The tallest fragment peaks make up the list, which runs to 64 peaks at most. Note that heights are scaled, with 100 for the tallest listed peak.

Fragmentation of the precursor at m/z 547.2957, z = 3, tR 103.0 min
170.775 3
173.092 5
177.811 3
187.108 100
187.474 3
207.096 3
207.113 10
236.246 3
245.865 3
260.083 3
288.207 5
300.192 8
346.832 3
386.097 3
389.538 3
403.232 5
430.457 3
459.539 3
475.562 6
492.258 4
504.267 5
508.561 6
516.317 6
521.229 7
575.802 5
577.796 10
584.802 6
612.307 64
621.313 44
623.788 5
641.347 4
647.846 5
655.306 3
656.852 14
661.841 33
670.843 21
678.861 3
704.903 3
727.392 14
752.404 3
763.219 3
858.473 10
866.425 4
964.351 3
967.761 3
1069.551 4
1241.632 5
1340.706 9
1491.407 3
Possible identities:
#1 TAFKPHELTESVLPA 0.80
Measured neutral mass: 1638.865 Da
Explained peaks: 173.092: b2 | 187.108: y2 | 300.192: y3 | 492.258: int KPHE | 504.267: b9-H2O 2+ | 577.796: b10 2+ | 612.307: b11-H2O 2+ | 621.313: b11 2+ | 661.841: b12-H2O 2+ | 670.843: b12 2+ | 727.392: b13 2+

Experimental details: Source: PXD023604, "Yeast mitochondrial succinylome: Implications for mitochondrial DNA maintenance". Sample species: Saccharomyces cerevisiae. Recorded for this sample: material: mitochondria (mitoplasts); genotype: wild type; extract: anti-succinyllysine enrichment. For digestion, trypsin was used. Precursors were fragmented using HCD; instrument: LTQ Orbitrap Elite.